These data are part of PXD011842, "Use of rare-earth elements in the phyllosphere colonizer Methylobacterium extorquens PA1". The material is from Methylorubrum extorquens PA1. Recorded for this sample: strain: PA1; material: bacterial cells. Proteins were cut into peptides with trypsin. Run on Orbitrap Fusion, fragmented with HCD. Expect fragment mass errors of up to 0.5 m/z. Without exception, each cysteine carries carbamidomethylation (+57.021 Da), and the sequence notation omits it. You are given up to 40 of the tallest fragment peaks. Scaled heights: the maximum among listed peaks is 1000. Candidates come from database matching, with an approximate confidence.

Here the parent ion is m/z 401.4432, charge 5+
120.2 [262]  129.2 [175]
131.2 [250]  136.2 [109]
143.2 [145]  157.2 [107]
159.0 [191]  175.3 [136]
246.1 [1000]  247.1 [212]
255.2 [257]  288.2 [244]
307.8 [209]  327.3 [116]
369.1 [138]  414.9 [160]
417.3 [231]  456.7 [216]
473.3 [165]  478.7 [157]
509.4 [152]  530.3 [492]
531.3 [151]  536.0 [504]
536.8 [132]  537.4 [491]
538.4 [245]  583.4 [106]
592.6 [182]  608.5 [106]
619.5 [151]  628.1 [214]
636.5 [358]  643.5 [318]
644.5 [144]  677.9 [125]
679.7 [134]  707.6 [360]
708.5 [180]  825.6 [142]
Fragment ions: y(1) +R (175.3); y(2) +A (246.1); y(5)++ +RPD (307.8); y(7)++ +VD (414.9); y(9)++ +NK (536.0); y(10)++ +I (592.6); y(11)++ +A (628.1); y(12)++ +V (677.9); b(5) (537.4); y(1)-H2O (157.2); a(2) (143.2); a(5) (509.4)
Peptide matches:
  IGLRPIVAINKVDRPDAR, secure
PTMs: none
Monoisotopic mass: 2002.1800 Da
Share of listed intensity explained: 37%
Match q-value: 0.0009
From protein: Large ribosomal subunit assembly factor BipA (typA, A0A1S1P7R4)
Residues: 117-134
Organism: Methylorubrum extorquens
Neutral mass: 2002.180 Da
Residues whose order the peaks leave open: I1-P5, N10-K11, V12-D13, R14-D16